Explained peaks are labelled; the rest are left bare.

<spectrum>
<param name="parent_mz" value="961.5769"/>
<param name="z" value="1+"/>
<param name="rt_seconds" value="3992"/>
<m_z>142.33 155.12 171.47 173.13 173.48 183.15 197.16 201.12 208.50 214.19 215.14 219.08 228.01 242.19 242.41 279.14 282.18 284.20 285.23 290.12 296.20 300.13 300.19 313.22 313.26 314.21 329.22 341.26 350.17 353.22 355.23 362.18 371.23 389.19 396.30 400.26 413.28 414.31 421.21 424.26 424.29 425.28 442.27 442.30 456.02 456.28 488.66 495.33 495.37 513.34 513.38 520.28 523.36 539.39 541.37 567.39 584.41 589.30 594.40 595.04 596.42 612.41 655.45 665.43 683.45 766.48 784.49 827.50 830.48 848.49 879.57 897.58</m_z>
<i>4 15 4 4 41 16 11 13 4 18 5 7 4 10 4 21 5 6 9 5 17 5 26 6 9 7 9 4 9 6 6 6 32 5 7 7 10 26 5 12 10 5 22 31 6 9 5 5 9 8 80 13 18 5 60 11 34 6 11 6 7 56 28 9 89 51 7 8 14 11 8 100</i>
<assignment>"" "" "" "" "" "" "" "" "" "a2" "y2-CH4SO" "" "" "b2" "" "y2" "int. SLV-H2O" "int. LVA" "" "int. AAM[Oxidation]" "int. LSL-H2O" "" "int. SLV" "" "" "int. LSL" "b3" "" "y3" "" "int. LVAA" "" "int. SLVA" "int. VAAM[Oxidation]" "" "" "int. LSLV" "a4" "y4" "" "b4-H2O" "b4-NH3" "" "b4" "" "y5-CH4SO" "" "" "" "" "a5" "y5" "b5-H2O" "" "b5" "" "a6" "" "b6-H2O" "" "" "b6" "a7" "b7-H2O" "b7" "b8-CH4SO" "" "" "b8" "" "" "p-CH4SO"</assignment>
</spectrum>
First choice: KLSLVAAM[Oxidation]L (confidence 0.98)
Modifications: oxidation on M8
Chemical formula: C43H80N10O12S
Explained intensity: 72%
Bond coverage: 7 of 8
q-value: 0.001
From protein: Endoplasmic reticulum chaperone BiP (HSPA5, P11021)
Neutral mass: 960.570 Da
Order not shown by the fragments: K1-L2

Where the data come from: The sample analysed here came from Homo sapiens. Conditions of this sample: run type: fraction series; strain: SK-N-MC expressing HLA-A*02:01; material: cells; health: Ewing sarcoma; treatment: untreated; extract: HLA class I peptides (bb7.2 immunoprecipitation); fraction: 3. Digestion protocol: none (no protease). Acquisition instrument: Orbitrap Fusion.